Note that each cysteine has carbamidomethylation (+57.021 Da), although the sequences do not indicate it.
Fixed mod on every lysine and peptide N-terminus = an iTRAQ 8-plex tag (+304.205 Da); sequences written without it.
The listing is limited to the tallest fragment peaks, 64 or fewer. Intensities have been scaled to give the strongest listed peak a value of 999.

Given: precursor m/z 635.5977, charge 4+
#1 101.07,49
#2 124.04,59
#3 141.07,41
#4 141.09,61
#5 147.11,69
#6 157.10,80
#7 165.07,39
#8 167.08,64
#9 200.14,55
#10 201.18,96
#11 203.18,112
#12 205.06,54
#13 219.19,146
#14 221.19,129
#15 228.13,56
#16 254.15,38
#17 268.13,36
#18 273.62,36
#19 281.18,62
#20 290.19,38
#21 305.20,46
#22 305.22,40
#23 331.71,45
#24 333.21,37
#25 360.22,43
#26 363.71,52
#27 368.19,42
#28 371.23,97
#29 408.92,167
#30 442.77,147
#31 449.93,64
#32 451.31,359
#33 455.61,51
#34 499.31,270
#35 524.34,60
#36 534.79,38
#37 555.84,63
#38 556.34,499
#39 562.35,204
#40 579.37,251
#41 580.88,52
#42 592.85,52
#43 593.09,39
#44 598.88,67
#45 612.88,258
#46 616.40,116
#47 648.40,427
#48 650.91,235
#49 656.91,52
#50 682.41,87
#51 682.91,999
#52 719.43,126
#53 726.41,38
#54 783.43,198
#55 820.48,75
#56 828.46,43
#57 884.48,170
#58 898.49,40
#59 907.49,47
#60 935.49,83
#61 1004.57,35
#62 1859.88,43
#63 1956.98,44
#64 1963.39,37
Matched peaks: 451.31 y1 +K | 579.37 y2 +Q | 290.19 y2(2+) | 726.41 y3 +M(ox) | 363.71 y3(2+) | 783.43 y4 +G | 884.48 y5 +T | 442.77 b2(2+) +M(ox)K | 499.31 b3(2+) +I | 556.34 b4(2+) +N | 612.88 b5(2+) +I | 648.40 b6(2+) +A | 828.46 b9(2+) +CP(ox)S | 907.49 b11(2+) +TG | 562.35 y2-17 | 331.71 y3-64(2+) | 719.43 y4-64 | 820.48 y5-64 | 898.49 b11-18(2+) | 200.14 internal IN-28 | 205.06 internal GM(ox) | 228.13 internal IN | 101.07 immonium Q | 305.22 whole tag
Potential peptides:
- M(ox)KINIACP(ox)STGM(ox)QK: very strong
Formula: C86[13C]21H187N28[15N]3O32S3; Calculated mass: 2538.3736 Da; Mass error: -4.7 ppm; Intensity explained: 49%; Cleavages seen: 10 of 13; Measured neutral mass: 2538.362 Da

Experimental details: Origin (species): Phaeodactylum tricornutum. Trypsin digestion, iTRAQ 8-plex labelling, fractionation, IMAC phosphopeptide enrichment for phospho runs, LC-MS/MS on LTQ Orbitrap Velos or Velos Pro. Recorded for this sample: material: cells; fraction: fraction 2. The instrument was LTQ Orbitrap Velos.